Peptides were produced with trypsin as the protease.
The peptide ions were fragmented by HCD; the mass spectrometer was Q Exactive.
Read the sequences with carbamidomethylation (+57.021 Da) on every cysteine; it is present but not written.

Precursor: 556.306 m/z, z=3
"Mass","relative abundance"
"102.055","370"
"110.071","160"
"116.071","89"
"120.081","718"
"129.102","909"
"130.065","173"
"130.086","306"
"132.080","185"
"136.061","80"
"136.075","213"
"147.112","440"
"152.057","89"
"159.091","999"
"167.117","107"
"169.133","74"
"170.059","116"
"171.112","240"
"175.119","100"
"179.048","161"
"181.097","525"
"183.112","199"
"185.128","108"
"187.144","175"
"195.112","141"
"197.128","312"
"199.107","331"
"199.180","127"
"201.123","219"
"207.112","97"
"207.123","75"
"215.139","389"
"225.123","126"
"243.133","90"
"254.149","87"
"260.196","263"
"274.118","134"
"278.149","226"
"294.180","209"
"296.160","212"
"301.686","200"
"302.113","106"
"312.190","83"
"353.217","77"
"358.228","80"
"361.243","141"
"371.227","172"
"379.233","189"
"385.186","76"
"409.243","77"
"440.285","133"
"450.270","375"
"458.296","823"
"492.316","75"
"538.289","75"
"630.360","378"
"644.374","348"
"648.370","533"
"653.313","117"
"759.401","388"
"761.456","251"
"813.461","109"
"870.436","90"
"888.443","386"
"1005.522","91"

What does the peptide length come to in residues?
Residue count: 14.

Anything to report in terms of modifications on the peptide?
No, nothing to report.

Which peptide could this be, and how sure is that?
ELKPPTLEDWPTIK [secure, 99%]

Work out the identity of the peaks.
159.091 is imm. W; 129.102 is y(1)-H2O; 458.296 is y(4); 648.370 is b(6)-H2O; 181.097 is int PT-H2O; 147.112 is y(1); 215.139 is a(2); 759.401 is y(6); 888.443 is y(7); 450.270 is b(4)-H2O; 102.055 is a(1); 644.374 is y(5); 199.107 is int PT; 130.086 is y(1)-NH3; 260.196 is y(2); 761.456 is b(7)-H2O; 171.112 is int PT-CO; 278.149 is int PPT-H2O; 296.160 is int PPT; 294.180 is int PTL-H2O; 371.227 is b(3); 361.243 is y(3); 195.112 is int PP; 274.118 is int DW-CO; 440.285 is y(4)-H2O; 225.123 is b(2)-H2O; 653.313 is int PPTLED; 167.117 is int PP-CO; 302.113 is int DW; 1005.522 is b(9)-H2O; 870.436 is y(7)-H2O; 243.133 is b(2); 312.190 is int PTL; 353.217 is b(3)-H2O; 409.243 is int PPTL; 385.186 is int WPT; 538.289 is int PPTLE

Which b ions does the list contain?
b2 and b3.

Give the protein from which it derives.
Bm4859 (Bm4859, A0A0H5S6W4), residues 40 to 53.